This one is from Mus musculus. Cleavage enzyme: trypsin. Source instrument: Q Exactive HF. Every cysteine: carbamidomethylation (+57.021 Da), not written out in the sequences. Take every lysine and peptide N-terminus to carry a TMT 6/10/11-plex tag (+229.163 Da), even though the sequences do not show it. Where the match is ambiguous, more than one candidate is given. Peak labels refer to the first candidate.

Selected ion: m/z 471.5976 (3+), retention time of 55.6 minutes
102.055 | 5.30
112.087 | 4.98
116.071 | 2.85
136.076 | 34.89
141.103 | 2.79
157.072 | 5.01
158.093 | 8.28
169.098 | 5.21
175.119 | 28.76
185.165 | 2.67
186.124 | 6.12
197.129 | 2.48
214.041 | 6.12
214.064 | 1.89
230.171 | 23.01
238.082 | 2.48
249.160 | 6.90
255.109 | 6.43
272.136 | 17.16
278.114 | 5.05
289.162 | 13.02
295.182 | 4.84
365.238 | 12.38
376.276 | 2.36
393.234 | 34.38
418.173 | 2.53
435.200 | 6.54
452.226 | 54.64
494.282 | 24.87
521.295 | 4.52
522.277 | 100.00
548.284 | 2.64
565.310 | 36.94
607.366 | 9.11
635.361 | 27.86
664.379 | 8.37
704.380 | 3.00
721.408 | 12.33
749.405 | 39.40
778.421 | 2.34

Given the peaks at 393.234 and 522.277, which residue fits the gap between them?
A gap of 129.043 fits glutamate (E), residue mass 129.043.

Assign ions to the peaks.
* 175.12 = y1 +R
* 289.16 = y2 +N
* 452.23 = y3 +Y
* 565.31 = y4 +L
* 664.38 = y5 +V
* 778.42 = y6 +N
* 393.23 = b1 +Y
* 522.28 = b2 +E
* 635.36 = b3 +I
* 749.41 = b4 +N
* 158.09 = y1-NH3
* 272.14 = y2-NH3
* 435.20 = y3-NH3
* 548.28 = y4-NH3
* 365.24 = a1
* 494.28 = a2
* 607.37 = a3
* 721.41 = a4
* 278.11 = internal-YN
* 102.06 = immonium E
* 112.09 = immonium R-NH3
* 136.08 = immonium Y
* 230.17 = whole tag

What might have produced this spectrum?
YEINVLYNR [99%]

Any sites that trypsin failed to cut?
None were missed.

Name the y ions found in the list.
y1, y2, y3, y4, y5 and y6.

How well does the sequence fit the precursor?
Calculation gives m/z 471.5960, hence an error of +3.3 ppm.

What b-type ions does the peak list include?
b1, b2, b3 and b4.